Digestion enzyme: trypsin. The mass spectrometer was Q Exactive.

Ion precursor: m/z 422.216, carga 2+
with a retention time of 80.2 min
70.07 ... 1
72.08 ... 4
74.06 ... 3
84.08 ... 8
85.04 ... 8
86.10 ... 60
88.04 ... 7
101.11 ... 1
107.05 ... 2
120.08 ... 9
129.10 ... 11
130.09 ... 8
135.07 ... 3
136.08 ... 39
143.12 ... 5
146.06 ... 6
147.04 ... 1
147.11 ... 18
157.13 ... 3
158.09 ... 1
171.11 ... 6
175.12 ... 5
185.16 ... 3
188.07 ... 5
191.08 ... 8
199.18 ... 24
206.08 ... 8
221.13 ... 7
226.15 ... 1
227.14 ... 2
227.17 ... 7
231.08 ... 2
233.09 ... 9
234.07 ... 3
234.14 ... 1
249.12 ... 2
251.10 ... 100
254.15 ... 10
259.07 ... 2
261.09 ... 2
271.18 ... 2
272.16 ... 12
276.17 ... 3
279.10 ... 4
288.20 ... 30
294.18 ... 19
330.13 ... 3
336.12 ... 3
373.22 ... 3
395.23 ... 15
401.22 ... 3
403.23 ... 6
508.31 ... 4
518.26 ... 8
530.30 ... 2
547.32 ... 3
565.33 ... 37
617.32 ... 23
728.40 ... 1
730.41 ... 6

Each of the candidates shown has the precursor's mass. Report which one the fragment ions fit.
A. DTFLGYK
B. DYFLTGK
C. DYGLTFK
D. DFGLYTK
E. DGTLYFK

The answer is C.

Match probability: 99%
What each peak is:
- T immonium, 74.06
- K-NH3 immonium, 84.08
- L/I immonium, 86.10
- a1, 88.04
- K immonium, 101.11
- F immonium, 120.08
- y1-H2O, 129.10
- y1-NH3, 130.09
- Y immonium, 136.08
- internal GL-CO, 143.12
- y1, 147.11
- internal GL, 171.11
- internal TF-CO, 221.13
- internal TF, 249.12
- a2, 251.10
- internal GLT-H2O, 254.15
- b2-H2O, 261.09
- internal GLT, 272.16
- y2-H2O, 276.17
- b2, 279.10
- y2, 294.18
- b3, 336.12
- y3, 395.23
- y4, 508.31
- y5-H2O, 547.32
- y5, 565.33
- y6, 728.40